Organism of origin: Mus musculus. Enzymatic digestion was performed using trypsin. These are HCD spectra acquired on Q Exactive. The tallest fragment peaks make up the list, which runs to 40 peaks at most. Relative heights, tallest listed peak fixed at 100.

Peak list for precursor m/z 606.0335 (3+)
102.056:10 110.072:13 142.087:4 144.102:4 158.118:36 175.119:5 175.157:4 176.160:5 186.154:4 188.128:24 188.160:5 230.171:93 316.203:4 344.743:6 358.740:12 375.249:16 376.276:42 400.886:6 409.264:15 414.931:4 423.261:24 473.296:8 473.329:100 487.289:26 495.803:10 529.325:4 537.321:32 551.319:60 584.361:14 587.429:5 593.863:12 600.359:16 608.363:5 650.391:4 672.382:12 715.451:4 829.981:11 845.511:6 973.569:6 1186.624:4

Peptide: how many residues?
9 residues in total.

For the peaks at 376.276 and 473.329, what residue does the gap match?
For a gap of 97.053, the match is proline (P), with residue mass 97.053.

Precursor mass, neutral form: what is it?
Multiplying (m/z − 1.00728) by 3 gives a neutral mass of 1815.079 Da.

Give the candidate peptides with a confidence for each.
{"[+229.1629]-K[+229.1629]EEQQLEPK[+229.1629]": "confident"}

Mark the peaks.
| m/z | ion |
|---|---|
| 473.329 | y2 |
| 230.171 | tag ion |
| 551.319 | b5²⁺ |
| 376.276 | y1 |
| 487.289 | b4²⁺ |
| 423.261 | b3²⁺ |
| 600.359 | prec-NH3³⁺ |
| 584.361 | y3-H2O |
| 358.740 | b2²⁺ |
| 672.382 | b7²⁺ |
| 102.056 | immonium E |
| 845.511 | b3 |
| 973.569 | b4 |
| 587.429 | b1 |
| 715.451 | y4 |

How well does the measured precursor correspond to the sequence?
The error is +4.2 ppm relative to the theoretical m/z of 606.0310.

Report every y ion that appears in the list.
y1, y2 and y4.

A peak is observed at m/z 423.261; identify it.
At m/z 423.261: b3²⁺, corresponding to the first 3 residues (KEE), charge 2+.